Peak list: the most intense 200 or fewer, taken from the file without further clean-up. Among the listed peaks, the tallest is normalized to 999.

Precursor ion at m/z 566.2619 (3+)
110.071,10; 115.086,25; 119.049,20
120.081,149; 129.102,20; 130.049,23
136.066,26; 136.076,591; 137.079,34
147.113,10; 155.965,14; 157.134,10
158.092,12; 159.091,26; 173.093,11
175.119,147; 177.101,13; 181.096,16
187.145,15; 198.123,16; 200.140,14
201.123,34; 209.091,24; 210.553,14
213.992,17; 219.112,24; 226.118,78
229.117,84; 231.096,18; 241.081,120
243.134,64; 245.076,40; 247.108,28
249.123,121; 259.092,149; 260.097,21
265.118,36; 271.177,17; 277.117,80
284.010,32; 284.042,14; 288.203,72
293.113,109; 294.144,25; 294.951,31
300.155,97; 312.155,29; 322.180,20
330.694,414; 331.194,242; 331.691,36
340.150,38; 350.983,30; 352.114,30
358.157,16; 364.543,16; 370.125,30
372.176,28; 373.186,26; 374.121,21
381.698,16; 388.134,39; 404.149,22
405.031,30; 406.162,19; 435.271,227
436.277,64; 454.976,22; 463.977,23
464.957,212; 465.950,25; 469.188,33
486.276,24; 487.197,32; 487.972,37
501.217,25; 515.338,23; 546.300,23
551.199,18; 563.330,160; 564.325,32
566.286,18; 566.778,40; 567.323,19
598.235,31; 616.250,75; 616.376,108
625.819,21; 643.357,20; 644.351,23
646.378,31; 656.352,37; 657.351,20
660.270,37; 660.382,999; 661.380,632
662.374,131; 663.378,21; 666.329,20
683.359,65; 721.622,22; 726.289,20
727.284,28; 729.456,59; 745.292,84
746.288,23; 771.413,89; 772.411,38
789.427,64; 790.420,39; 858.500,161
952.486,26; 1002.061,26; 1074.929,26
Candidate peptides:
  Q(deam)DLEEEYEPQFLR - 99%
Modifications: deamidation on Q1; Error: +0.6 ppm; Cleavages seen: 11 of 12; Protein's organism: Homo sapiens
Fragment annotation: 120.081: Imm-F, 136.076: Imm-Y, 137.079: Imm-Y M+1, 158.092: y1-17, 175.119: y1, 198.123: int(PQ-28), 201.123: int(DL-28), 226.118: int(PQ), 229.117: int(DL), 231.096: int(EE-28), 241.081: int(EE-18), 243.134: int(LE), 245.076: b2, 259.092: int(EE), 260.097: int(EE) M+1, 265.118: int(EY-28), 271.177: y2-17, 288.203: y2, 293.113: int(EY), 322.180: y5-17(2+), 330.694: y5(2+), 331.194: y5(2+) M+1, 340.150: b3-18, 358.157: b3, 370.125: int(EEE-18), 372.176: int(LEE), 373.186: int(PQF), 388.134: int(EEE), 435.271: y3, 436.277: y3 M+1, 469.188: b4-18, 487.197: b4, 501.217: int(LEEE), 546.300: y4-17, 551.199: int(EEEY), 563.330: y4, 598.235: b5-18, 616.250: b5, 643.357: y5-17, 660.382: y5, 661.380: y5 M+1, 727.284: b6-18, 745.292: b6, 771.413: y6-18, 772.411: y6-18 M+1, 789.427: y6, 952.486: y7

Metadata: The sample analysed here came from Homo sapiens. Proteolysis: trypsin. Method used for fragmentation: HCD.